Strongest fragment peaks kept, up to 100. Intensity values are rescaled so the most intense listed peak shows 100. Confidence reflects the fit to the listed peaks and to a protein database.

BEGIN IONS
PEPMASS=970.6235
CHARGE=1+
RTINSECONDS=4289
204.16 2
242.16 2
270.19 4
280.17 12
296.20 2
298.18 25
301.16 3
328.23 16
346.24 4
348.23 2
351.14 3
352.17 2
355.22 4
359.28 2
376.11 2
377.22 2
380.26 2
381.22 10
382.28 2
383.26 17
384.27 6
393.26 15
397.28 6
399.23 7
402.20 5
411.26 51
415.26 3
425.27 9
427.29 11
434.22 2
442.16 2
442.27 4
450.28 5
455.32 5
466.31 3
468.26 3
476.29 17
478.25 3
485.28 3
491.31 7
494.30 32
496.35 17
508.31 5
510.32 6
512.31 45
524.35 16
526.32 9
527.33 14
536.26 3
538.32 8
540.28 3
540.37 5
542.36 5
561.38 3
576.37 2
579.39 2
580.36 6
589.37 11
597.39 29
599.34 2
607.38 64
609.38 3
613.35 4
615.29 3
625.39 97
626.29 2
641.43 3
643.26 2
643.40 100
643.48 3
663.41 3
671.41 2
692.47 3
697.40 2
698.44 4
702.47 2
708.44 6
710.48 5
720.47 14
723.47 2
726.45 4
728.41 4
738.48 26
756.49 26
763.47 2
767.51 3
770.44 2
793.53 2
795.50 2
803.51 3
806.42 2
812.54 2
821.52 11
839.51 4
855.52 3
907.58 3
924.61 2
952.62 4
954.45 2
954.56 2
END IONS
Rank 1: TLLPTVLTL, 99%
Mods: none
Chemical formula: C46H83N9O13
Theoretical neutral mass: 969.6110 Da
Precursor error: +5.3 ppm
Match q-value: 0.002
Source protein: Kelch domain-containing protein 7A (KLHDC7A, Q5VTJ3)
Protein's organism: Homo sapiens
Precursor neutral mass: 969.616 Da
Annotation: 346.24 -> y3, 643.40 -> y6, 756.49 -> y7, 328.23 -> b3, 425.27 -> b4, 526.32 -> b5, 625.39 -> b6, 738.48 -> b7, 839.51 -> b8, 427.29 -> y4-H2O, 508.31 -> b5-H2O, 607.38 -> b6-H2O, 720.47 -> b7-H2O, 821.52 -> b8-H2O, 397.28 -> a4, 710.48 -> a7, 952.62 -> p-H2O, 280.17 -> int(PTV-H2O), 298.18 -> int(PTV), 411.26 -> int(LPTV), 415.26 -> int(TVLT), 512.31 -> int(PTVLT)

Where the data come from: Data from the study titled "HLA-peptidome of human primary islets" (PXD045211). The origin of the sample is Homo sapiens. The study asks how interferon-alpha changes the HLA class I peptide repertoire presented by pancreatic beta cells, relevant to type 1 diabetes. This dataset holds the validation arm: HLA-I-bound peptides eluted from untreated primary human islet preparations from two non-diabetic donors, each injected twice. Recorded for this sample: material: pancreatic islets; clinical group: non-diabetic donor; treatment: none (untreated); extract: HLA class I-bound peptides (W6/32 immunoprecipitation). Data were acquired on peptides that had not been treated with a protease. The data come from timsTOF SCP.